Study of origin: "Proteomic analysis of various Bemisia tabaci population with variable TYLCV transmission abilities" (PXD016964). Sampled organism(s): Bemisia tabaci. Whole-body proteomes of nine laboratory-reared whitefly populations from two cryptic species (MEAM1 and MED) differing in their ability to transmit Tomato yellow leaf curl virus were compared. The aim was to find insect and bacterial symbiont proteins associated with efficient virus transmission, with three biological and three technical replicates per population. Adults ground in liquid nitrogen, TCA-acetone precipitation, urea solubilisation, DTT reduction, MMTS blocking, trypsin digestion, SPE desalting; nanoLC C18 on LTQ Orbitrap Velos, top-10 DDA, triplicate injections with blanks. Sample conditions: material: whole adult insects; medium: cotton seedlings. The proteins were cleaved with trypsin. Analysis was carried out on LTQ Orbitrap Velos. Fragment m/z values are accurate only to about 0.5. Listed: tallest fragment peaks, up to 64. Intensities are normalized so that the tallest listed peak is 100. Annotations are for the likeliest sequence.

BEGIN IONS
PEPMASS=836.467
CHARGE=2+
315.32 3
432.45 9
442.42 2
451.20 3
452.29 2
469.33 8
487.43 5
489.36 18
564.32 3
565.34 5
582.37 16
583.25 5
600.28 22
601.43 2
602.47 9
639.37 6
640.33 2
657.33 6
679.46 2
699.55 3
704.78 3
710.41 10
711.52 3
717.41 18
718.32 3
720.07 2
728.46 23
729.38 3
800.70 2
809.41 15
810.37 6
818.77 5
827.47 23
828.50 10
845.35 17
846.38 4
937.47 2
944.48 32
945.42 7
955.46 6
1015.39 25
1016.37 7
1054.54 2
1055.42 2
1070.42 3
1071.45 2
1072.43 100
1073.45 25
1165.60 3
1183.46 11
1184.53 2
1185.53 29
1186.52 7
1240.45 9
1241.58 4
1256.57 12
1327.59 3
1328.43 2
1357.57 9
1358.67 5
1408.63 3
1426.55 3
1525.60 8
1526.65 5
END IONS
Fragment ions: {"y11": 1072.43, "y9": 944.48, "y12": 1185.53, "y11 isotope": 1073.45, "y10": 1015.39, "b8": 728.46, "b6": 600.28, "y7": 717.41, "y5": 489.36, "y8": 845.35, "b6-H2O": 582.37, "b9-H2O": 809.41, "y13": 1256.57, "b12": 1183.46, "b8-H2O": 710.41, "y4": 432.45, "b13": 1240.45, "y6": 602.47, "y14": 1357.57, "b16": 1525.60, "y9 isotope": 945.42, "y12 isotope": 1186.52, "y10 isotope": 1016.37, "b7-H2O": 639.37, "b7": 657.33, "b10": 955.46, "b16 isotope": 1526.65, "y14 isotope": 1358.67, "y8 isotope": 846.38, "b13 isotope": 1241.58, "b11": 1070.42, "b15": 1426.55, "b8-H2O isotope": 711.52, "b14": 1327.59, "y7 isotope": 718.32, "b8 isotope": 729.38, "b15-H2O": 1408.63, "b12-H2O": 1165.60, "b11 isotope": 1071.45, "b6 isotope": 601.43, "b10-H2O": 937.47, "b12 isotope": 1184.53, "y11-NH3": 1055.42, "y11-H2O": 1054.54, "b14 isotope": 1328.43}
Sequence: SQVTALGAVQDLGSVVK, probability 0.99
Molecular formula: C72H126N20O25; Calculated mass: 1670.9203 Da; Intensity explained: 84%; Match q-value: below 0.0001; Source protein: Uncharacterized protein (BEMITA_LOCUS8091, A0A9P0AEW0); Protein positions: 386-402; Species: Bemisia tabaci